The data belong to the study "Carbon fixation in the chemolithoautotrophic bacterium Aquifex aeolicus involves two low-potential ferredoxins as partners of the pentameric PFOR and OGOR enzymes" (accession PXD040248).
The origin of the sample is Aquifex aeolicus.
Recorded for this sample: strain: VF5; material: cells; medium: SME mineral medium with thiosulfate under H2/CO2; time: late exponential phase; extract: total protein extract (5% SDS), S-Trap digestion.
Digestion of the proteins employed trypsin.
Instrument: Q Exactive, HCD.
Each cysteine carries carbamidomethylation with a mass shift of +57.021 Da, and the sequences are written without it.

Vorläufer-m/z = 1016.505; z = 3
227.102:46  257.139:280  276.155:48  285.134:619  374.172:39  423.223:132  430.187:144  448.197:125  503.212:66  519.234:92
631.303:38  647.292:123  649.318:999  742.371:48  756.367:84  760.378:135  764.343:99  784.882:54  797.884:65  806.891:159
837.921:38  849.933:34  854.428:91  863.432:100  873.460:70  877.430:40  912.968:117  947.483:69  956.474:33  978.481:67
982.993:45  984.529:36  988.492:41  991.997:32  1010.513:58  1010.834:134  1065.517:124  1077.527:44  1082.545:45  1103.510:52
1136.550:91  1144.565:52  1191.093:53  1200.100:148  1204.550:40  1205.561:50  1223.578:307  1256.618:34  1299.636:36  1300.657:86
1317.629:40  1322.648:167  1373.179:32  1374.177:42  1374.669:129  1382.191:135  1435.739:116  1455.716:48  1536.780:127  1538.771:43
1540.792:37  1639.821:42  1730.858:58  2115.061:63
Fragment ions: int(PE) at 227.10 | a(2) at 257.14 | y(2) at 276.16 | b(2) at 285.13 | int(PEF) at 374.17 | y(3) at 423.22 | b(3)-18 at 430.19 | b(3) at 448.20 | int(PEFE) at 503.21 | b(4) at 519.23 | y(5)-18 at 631.30 | b(5) at 647.29 | y(5) at 649.32 | b(6)-18 at 742.37 | b(13)^2+ at 756.37 | b(6) at 760.38 | y(6) at 764.34 | b(14)-18^2+ at 797.88 | b(14)^2+ at 806.89 | b(15)-18^2+ at 854.43 | b(15)^2+ at 863.43 | b(7) at 873.46 | y(7) at 877.43 | b(16)^2+ at 912.97 | b(17)-18^2+ at 947.48 | b(17)^2+ at 956.47 | y(8) at 978.48 | b(18)-18^2+ at 982.99 | b(8) at 988.49 | b(18)^2+ at 992.00 | precursor-17^3+ at 1010.83 | y(9) at 1065.52 | b(20)-17^2+ at 1077.53 | b(9) at 1103.51 | y(10) at 1136.55 | y(21)^2+ at 1144.57 | b(22)-18^2+ at 1191.09 | b(22)^2+ at 1200.10 | y(11)-18 at 1205.56 | y(11) at 1223.58 | y(23)-17^2+ at 1256.62 | b(11)-18 at 1299.64 | y(24)^2+ at 1300.66 | y(12) at 1322.65 | y(25)-18^2+ at 1373.18 | b(12) at 1374.67 | y(25)^2+ at 1382.19 | y(13) at 1435.74 | y(26)^2+ at 1455.72 | y(14) at 1536.78 | y(16) at 1730.86
First choice: HFYAQIIDDTIGHTLVSASTLDPEFEK (99%)
PTMs: none
Formula: C138H207N33O45
Explained intensity: 91%
Bonds covered: 23 of 26
Protein: Large ribosomal subunit protein uL18 (rplR, O67564)
Taxon: Aquifex aeolicus